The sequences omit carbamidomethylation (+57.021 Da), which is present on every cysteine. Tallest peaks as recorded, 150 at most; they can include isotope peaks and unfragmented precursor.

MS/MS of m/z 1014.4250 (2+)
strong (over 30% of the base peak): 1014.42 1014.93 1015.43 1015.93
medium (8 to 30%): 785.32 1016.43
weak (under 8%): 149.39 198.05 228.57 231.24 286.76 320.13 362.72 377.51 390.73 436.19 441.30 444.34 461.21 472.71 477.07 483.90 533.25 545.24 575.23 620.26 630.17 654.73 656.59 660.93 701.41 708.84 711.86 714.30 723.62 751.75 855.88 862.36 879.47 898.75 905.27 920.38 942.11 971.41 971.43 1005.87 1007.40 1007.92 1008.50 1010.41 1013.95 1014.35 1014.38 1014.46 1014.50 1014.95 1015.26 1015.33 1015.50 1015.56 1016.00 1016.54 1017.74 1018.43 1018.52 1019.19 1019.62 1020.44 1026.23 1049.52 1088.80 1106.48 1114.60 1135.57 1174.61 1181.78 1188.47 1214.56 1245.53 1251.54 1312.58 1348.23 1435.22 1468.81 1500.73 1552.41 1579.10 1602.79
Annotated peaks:
| m/z | ion |
|---|---|
| 320.13 | b3 |
| 436.19 | y3 |
| 533.25 | y4 |
| 620.26 | b5 |
| 920.38 | b7 |
| 1106.48 | b9 |
| 1245.53 | y10 |
Sequences that fit:
  SMTYHYHVSTCQPTCR (confidence 90%)
Theoretical neutral mass: 2026.8448 Da
Backbone bonds with an ion: 7 of 15
Source protein: Mucin-5AC (MUC5AC, P98088)
Protein's organism: Homo sapiens
Order taken from the database: S1-T3, Y4-H5, V8-S9, T10-Q12, T14-R16

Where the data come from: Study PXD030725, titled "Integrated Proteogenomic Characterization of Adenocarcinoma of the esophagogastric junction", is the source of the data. Sample species: Homo sapiens. Sample details: material: esophagogastric junction tissue. Digest: trypsin. Tandem mass spectra were obtained on autoflex.